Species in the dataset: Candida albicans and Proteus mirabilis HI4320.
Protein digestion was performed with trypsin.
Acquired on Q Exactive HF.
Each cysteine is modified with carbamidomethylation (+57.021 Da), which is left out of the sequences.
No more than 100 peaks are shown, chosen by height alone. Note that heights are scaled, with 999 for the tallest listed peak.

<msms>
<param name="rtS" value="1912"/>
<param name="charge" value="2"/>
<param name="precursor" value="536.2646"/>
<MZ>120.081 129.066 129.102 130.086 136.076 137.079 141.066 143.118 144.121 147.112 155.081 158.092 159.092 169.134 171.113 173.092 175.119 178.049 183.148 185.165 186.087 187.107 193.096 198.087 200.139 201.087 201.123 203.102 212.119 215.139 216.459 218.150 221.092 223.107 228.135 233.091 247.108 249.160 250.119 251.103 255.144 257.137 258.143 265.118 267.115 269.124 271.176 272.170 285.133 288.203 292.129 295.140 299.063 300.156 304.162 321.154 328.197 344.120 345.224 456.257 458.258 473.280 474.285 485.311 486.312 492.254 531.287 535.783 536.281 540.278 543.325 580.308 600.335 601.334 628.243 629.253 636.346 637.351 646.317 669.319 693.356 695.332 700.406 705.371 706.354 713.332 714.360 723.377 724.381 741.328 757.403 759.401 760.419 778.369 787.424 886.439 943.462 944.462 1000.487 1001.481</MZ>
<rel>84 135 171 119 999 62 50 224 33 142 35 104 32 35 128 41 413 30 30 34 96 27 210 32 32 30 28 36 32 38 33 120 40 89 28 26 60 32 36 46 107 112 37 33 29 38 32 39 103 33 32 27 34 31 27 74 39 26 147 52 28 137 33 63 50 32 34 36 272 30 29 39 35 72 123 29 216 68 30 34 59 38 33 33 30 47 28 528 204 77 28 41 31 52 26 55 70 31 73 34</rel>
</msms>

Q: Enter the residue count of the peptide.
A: The peptide has 10 residues.

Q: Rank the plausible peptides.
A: AGGYSYQGLR, probability 99%

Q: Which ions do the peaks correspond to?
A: b2 129.066, imm Y 136.076, imm Y 13C 137.079, int GL-CO 143.118, int GL-CO 13C 144.121, a3 158.092, int GL 171.113, y1 175.119, b3 186.087, int GY-CO 193.096, int GY 221.092, int YS-CO 223.107, int YS-H2O 233.091, int YS 251.103, y2-NH3 271.176, y2 288.203, int YQ 292.129, y3-NH3 328.197, y3 345.224, y4-NH3 456.257, y4 473.280, y4 13C 474.285, y5 636.346, y5 13C 637.351, y6-H2O 705.371, y6-NH3 706.354, y6 723.377, y6 13C 724.381, y7 886.439, y8 943.462, y8 13C 944.462, y9 1000.487, y9 13C 1001.481

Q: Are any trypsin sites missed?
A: Zero.

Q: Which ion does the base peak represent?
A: Peak m/z 136.076 -> imm Y: the immonium ion of tyrosine.

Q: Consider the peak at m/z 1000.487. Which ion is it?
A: At m/z 1000.487: y9, corresponding to the last 9 residues (GGYSYQGLR), charge 1+.

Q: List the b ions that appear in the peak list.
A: b2 and b3.